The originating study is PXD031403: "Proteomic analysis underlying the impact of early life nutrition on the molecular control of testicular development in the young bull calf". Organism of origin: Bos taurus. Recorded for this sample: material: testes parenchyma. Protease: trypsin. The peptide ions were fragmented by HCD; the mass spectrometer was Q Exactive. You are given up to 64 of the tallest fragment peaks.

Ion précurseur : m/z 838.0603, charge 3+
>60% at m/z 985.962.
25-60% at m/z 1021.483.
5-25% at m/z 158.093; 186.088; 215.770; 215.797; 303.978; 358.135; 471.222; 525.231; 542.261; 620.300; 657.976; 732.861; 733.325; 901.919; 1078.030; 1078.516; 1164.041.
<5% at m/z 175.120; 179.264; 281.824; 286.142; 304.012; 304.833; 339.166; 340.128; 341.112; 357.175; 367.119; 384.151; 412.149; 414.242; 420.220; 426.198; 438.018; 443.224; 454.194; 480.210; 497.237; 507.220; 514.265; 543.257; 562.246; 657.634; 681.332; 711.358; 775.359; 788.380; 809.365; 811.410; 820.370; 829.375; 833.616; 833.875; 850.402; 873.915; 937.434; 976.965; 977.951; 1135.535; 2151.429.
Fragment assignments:
y1+	175.120
y4+	420.220
y6+	620.300
y19++	901.919
y20++	937.434
y21++	985.962
y22++	1021.483
y23++	1078.030
y24++	1135.535
y25++	1164.041
b2+	186.088
b4+	358.135
b5+	471.222
b6+	542.261
y21-H2O++	976.965
b4-H2O+	340.128
b4-NH3+	341.112
b5-NH3+	454.194
b6-NH3+	525.231
a2+	158.093
a5+	443.224
a6+	514.265
internal-GDL	286.142
internal-AGDL	357.175
Candidate peptides: {"NAGDLAPAGGAASAPREEAADAESGTR": "probable, 90%"}
Modifications: none
Calculated mass: 2511.1586 Da
Precursor error: +0.2 ppm
Cleavages seen: 10 of 26
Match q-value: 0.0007
Organism: Bos taurus
Precursor neutral mass: 2511.159 Da
Stretches of unproven order: N1-A2, G9-D21, A22-E23, S24-T26